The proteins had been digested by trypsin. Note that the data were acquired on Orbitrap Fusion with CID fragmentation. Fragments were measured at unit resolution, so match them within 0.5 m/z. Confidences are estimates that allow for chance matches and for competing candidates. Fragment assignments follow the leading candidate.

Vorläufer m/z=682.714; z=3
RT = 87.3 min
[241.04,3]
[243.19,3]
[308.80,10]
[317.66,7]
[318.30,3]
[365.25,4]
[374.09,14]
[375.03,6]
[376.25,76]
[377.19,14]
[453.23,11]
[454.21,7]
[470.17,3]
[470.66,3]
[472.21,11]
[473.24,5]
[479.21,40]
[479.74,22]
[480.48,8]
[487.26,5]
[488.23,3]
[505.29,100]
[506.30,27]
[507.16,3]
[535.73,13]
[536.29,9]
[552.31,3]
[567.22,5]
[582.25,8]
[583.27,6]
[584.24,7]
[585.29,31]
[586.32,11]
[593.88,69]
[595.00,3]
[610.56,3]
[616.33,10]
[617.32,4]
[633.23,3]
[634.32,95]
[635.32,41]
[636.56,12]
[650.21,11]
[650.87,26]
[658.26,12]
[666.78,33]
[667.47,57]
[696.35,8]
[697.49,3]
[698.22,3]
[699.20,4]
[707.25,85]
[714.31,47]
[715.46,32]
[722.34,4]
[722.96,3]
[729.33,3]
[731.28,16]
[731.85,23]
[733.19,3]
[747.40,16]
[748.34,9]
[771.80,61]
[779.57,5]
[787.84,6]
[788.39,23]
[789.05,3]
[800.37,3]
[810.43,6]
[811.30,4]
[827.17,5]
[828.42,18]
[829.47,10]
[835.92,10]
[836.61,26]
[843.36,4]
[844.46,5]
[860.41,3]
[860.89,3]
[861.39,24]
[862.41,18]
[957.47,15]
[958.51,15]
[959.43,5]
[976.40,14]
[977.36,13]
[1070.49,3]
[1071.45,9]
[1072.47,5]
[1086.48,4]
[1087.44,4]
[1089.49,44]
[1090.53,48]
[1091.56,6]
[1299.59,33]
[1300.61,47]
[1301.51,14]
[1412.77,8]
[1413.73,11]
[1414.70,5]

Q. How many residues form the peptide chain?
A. 16 residues.

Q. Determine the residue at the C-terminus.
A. Lysine [K].

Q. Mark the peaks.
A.
376.25	y1 +K[TMT6plex]
505.29	y2 +E
634.32	y3 +E
317.66	y3++
747.40	y4 +L
374.09	y4++
860.41	y5 +L
957.47	y6 +P
479.21	y6++
666.78	y9++ +FDL
731.85	y10++ +E
788.39	y11++ +I
472.21	b5
585.29	b6 +I
714.31	b7 +E
861.39	b8 +F
976.40	b9 +D
1089.49	b10 +L
1299.59	b12 +PL
650.21	b12++
1412.77	b13 +L
707.25	b13++
771.80	b14++ +E
835.92	b15++ +E
487.26	y2-H2O
616.33	y3-H2O
729.33	y4-H2O
828.42	y12-H2O++
567.22	b6-H2O
696.35	b7-H2O
1071.45	b10-H2O
536.29	b10-H2O++ or y7++
377.19	y1 isotope
506.30	y2 isotope
586.32	b6 isotope
635.32	y3 isotope
697.49	b7-H2O isotope
748.34	y4 isotope
1072.47	b10-H2O isotope

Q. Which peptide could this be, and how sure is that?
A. VGDTVIEFDLPLLEEK[TMT6plex], firm

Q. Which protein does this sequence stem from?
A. PTS system glucose-specific EIIA component (crr, P69783), residues 116 to 131.